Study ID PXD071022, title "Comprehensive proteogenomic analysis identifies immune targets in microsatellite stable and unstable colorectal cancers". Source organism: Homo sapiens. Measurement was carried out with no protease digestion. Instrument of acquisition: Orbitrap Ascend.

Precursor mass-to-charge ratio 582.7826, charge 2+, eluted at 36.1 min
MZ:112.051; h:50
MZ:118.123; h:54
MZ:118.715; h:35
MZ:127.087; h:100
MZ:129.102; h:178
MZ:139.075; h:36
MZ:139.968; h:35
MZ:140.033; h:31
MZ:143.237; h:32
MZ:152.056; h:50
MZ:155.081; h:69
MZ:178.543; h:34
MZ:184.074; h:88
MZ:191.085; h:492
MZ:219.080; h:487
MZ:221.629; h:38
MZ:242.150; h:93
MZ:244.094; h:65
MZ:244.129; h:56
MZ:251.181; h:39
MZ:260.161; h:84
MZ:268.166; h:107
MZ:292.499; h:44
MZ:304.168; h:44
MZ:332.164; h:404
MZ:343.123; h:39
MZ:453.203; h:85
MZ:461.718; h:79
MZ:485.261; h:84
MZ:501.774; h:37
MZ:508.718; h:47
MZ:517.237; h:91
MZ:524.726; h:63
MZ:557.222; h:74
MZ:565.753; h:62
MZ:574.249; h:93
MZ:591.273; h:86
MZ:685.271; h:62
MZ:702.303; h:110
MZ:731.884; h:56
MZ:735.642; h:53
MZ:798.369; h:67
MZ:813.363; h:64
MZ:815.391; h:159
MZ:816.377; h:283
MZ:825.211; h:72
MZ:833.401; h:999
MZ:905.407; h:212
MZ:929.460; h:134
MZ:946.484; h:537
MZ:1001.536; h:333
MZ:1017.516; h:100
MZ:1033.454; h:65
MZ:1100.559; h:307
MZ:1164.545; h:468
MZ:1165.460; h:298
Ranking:
1. M[Oxidation]AISDKDQQL, probability 99%
Calculated monoisotopic mass: 1163.5492 Da
Explained intensity: 58%
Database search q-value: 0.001
From protein: Golgin subfamily B member 1 (GOLGB1, Q14789)
Taxon: Homo sapiens
Neutral mass: 1163.551 Da
Order taken from the database: S4-Q8
Fragment annotation: 155.081 -> b2-CH4SO | 191.085 -> a2 | 219.080 -> b2 | 242.150 -> y2-H2O | 244.094 -> internal DQ | 244.129 -> internal DK | 260.161 -> y2 | 268.166 -> b3-CH4SO | 304.168 -> a3 | 332.164 -> b3 | 453.203 -> b8²⁺ | 508.718 -> b9-NH3²⁺ | 517.237 -> b9²⁺ | 815.391 -> y7-H2O | 816.377 -> y7-NH3 | 833.401 -> y7 | 905.407 -> b8 | 929.460 -> y8-NH3 | 946.484 -> y8 | 1017.516 -> y9 | 1033.454 -> b9